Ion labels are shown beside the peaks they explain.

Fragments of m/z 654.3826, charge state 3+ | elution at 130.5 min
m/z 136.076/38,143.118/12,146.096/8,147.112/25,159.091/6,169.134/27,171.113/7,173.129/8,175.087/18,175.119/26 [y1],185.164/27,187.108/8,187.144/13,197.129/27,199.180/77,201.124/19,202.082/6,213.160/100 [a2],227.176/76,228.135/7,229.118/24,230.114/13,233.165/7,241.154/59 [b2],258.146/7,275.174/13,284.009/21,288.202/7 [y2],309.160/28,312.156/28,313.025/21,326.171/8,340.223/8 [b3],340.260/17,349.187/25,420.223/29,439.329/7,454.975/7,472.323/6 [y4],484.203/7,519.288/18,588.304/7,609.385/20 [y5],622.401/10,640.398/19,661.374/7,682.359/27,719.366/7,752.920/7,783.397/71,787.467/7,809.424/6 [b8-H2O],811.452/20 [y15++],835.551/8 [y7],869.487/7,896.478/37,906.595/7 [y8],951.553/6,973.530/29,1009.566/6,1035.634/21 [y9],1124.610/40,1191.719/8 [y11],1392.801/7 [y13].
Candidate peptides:
1. (+26.02)-TLVTQNSGVEALIHAILR (favoured, 80%)

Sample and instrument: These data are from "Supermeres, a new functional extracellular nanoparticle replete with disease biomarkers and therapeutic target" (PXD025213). The sample was sourced from Homo sapiens. The digesting enzyme was trypsin. Fragment spectra were generated by HCD and measured on Q Exactive Plus.